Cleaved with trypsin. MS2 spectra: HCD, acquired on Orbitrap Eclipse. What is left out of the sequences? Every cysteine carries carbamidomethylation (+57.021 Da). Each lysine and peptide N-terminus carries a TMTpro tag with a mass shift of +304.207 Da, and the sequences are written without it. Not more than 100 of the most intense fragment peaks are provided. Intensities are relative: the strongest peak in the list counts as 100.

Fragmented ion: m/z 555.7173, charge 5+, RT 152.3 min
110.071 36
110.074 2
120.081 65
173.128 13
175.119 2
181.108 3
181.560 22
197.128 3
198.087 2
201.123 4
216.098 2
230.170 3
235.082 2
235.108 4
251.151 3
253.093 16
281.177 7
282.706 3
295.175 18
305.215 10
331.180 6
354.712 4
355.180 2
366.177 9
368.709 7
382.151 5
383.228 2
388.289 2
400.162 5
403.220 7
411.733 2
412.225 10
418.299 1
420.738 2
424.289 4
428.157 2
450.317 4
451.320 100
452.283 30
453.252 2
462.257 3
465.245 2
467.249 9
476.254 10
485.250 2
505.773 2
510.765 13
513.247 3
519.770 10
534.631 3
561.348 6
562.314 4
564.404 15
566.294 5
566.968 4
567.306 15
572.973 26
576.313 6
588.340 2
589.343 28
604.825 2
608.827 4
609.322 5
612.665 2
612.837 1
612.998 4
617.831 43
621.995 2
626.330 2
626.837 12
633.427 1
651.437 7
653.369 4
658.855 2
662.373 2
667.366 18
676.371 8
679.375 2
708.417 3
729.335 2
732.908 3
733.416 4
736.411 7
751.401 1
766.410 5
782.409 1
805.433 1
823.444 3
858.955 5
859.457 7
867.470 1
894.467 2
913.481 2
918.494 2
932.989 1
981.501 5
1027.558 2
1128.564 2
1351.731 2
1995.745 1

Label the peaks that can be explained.
110.071 → immonium H
120.081 → immonium F
173.128 → internal-SL-CO
198.087 → internal-SQ-H2O
201.123 → internal-SL
216.098 → internal-SQ
235.108 → internal-FS
251.151 → internal-IH
253.093 → internal-HD
282.706 → y2++
295.175 → b2++
305.215 → intact tag
366.177 → internal-IHD
368.709 → b3++
400.162 → internal-HDF
403.220 → b4-H2O++
412.225 → b4++
424.289 → a1
451.320 → y1
452.283 → b1
465.245 → internal-VIHD
467.249 → b5-H2O++
476.254 → b5++
510.765 → b6-H2O++
513.247 → internal-IHDF
519.770 → b6++
534.631 → b11+++
561.348 → a2
564.404 → y2
567.306 → b7-H2O++
572.973 → b12+++
576.313 → b7++
589.343 → b2
617.831 → b8-H2O++
621.995 → b13+++
626.837 → b8++
633.427 → y3-H2O
651.437 → y3
667.366 → b9-H2O++
676.371 → b9++
708.417 → a3
732.908 → b10++
733.416 → b10++ 13C
736.411 → b3
805.433 → b4-H2O
823.444 → b4
858.955 → b12++
859.457 → b12++ 13C
1351.731 → b9

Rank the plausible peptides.
FHFSQSLTVIHDFLFSLK (confident, 99%)

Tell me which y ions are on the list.
y1, y2 and y3.